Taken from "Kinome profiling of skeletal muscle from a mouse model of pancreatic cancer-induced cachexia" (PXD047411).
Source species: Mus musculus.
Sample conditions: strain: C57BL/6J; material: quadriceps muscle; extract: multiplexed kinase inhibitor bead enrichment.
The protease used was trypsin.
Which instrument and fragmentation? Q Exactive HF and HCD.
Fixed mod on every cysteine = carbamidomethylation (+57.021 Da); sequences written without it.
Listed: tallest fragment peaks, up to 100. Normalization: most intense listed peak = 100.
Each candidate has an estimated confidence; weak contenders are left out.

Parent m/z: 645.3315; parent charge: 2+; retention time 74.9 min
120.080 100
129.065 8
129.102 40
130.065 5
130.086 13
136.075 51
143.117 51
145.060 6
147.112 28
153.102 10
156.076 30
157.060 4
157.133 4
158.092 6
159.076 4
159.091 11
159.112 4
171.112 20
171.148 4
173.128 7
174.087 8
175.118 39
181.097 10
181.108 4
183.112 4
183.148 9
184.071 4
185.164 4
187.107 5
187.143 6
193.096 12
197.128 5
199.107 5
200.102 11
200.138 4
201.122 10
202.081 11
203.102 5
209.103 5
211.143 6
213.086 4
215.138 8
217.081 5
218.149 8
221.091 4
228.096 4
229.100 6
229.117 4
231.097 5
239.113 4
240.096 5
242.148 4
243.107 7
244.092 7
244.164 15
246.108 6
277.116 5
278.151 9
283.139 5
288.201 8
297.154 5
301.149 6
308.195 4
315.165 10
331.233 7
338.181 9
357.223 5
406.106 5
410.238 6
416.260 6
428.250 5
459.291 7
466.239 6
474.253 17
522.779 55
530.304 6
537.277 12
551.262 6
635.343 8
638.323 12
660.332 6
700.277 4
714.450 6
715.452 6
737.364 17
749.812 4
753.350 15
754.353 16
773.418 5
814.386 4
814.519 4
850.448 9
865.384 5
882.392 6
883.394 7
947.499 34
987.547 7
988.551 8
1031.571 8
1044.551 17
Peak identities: 147.112 -> y1+; 278.151 -> y2+; 551.262 -> y4+; 737.364 -> y6+; 850.448 -> y7+; 947.499 -> y8+; 474.253 -> y8++; 1044.551 -> y9+; 522.779 -> y9++; 145.060 -> b2+; 246.108 -> b3+; 129.102 -> y1-H2O+; 130.086 -> y1-NH3+; 228.096 -> b3-H2O+; 308.195 -> internal-PPI; 159.091 -> immonium W
Best hit: SGTPPISVSWMK
Confidence: confident, 99%
Precursor mass error: -0.1 ppm | Bonds covered: 8 of 11 | From protein: Titin (Ttn, A2ASS6) | Protein's organism: Mus musculus | Precursor neutral mass: 1288.648 Da | Cleavage: one end was not made by the enzyme